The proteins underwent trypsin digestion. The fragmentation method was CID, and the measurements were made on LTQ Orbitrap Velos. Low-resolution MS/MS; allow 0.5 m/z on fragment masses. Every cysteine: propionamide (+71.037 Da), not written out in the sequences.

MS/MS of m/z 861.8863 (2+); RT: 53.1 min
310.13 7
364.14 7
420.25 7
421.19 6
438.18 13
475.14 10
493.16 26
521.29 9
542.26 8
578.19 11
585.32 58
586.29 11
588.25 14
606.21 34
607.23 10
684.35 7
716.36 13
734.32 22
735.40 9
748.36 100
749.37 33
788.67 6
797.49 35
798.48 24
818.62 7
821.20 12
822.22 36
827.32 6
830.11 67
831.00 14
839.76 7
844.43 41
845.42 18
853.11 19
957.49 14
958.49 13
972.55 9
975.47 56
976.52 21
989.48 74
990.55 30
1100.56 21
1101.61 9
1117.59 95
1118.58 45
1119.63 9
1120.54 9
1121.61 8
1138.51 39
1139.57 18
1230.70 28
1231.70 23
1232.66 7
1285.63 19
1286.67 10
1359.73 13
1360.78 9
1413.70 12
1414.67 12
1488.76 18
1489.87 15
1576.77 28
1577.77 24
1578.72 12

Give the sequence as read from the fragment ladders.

The precursor at m/z 861.8863 with charge 2+ has a neutral mass of 1721.758 Da.

The y ions, taken from the C-terminus, build up from water plus a proton (19.018):
y2 310.13: +291.11 = a gap that could be K/Q + Y
y3 438.18: +128.05 = K/Q
y4 585.32: +147.14 = possibly F, or M(+15.99)
y5 748.36: +163.04 = Y
y7 989.48: +241.12 = a gap that could be K/Q + L/I
y8 1117.59: +128.11 = K/Q
y9 1230.70: +113.11 = L/I
y10 1359.73: +129.03 = E
y11 1488.76: +129.03 = E
Step from the final y ion to the whole peptide (MH+): 234.01 = a gap that could be A + Y, or F + S, or H + P, or M(+15.99) + S

The b series is read from the N-terminus and starts from a proton (1.007):
b? 364.14: +363.13 = an unresolved gap
b? 493.16: +129.02 = E
b? 606.21: +113.05 = L/I
b? 734.32: +128.11 = K/Q
b? 975.47: +241.15 = a gap that could be K/Q + L/I
b? 1138.51: +163.04 = Y
b? 1285.63: +147.12 = possibly F, or M(+15.99)
b? 1413.70: +128.07 = K/Q
b? 1576.77: +163.07 = Y
Step from the final b ion to the whole peptide (MH+ - H2O): 127.98 = K/Q

So far the sequence reads {234.01}EEL(K/Q){241.15}Y{147.12}(K/Q)Y(K/Q), with masses in place of the unread parts. I and L are not distinguished.

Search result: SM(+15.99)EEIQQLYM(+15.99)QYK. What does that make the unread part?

The gap of 234.01 is SM(+15.99), calculated 234.067.
The gap of 241.15 is QL, calculated 241.143.
The gap of 147.12 is M(+15.99), calculated 147.035.
The peptide's calculated mass is 1721.764 Da.

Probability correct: 99%
Fragment matches:
m/z 748.36: y5+
m/z 1117.59: y8+
m/z 989.48: y7+
m/z 585.32: y4+
m/z 975.47: b8+
m/z 1118.58: y8+ isotope
m/z 844.43: y6-NH3+ or b7-H2O+
m/z 1138.51: b9+
m/z 606.21: b5+
m/z 749.37: y5+ isotope
m/z 990.55: y7+ isotope
m/z 1576.77: b12+
m/z 1230.70: y9+
m/z 493.16: b4+
m/z 1577.77: b12+ isotope
m/z 1231.70: y9+ isotope
m/z 734.32: b6+
m/z 976.52: b8+ isotope
m/z 1100.56: y8-NH3+
m/z 1285.63: b10+
m/z 853.11: prec-H2O++
m/z 1139.57: b9+ isotope
m/z 1488.76: y11+
m/z 1489.87: y11+ isotope
m/z 588.25: b5-H2O+
m/z 957.49: b8-H2O+
m/z 1359.73: y10+
m/z 438.18: y3+
m/z 716.36: b6-H2O+
m/z 1413.70: b11+
m/z 1414.67: b11+ isotope
m/z 586.29: y4+ isotope
m/z 578.19: a5+
m/z 1286.67: b10+ isotope
m/z 607.23: b5+ isotope
m/z 475.14: b4-H2O+
m/z 972.55: y7-NH3+
m/z 1101.61: y8-NH3+ isotope
m/z 1360.78: y10+ isotope
m/z 735.40: b6+ isotope
m/z 364.14: b3+
m/z 310.13: y2+
m/z 818.62: y12++
m/z 420.25: y3-H2O+